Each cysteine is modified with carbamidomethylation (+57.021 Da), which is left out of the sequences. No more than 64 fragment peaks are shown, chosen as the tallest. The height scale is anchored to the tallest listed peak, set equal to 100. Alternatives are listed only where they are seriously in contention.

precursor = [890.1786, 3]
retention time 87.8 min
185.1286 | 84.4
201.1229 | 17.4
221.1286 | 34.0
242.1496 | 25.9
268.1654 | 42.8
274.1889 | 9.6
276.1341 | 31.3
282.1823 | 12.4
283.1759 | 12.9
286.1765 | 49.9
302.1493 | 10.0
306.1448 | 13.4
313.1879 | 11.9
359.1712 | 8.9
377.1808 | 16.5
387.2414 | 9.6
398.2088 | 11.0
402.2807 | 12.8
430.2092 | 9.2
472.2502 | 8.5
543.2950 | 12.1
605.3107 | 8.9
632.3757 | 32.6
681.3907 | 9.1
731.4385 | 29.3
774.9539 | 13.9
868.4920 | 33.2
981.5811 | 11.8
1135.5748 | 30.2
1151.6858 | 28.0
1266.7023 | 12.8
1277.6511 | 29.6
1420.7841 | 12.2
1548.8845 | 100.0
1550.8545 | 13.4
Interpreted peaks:
y3 +VRK: 402.2807
y5 +TE: 632.3757
y6 +V: 731.4385
y7 +H: 868.4920
y8 +L: 981.5811
y10 +GL: 1151.6858
y11 +D: 1266.7023
y14 +PGK: 1548.8845
y14 2+: 774.9539
b2 +IA: 185.1286
b3 +T: 286.1765
b3-H2O: 268.1654
b5-H2O: 472.2502
b6-H2O: 543.2950
SL internal: 201.1229
FGA internal: 276.1341
PGK internal: 283.1759
TFG internal: 306.1448
ATFG internal: 377.1808
Match: IATFGAFVSLLPGKDGLLHVTEVRK
Est. probability: 0.90
Other candidates: none close
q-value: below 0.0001; Source protein: Polyribonucleotide nucleotidyltransferase (pnp, A0AAJ5SH08)

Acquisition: Taxon: Microbacterium sp. Protein digestion was performed with trypsin. Spectra were acquired on Q Exactive HF.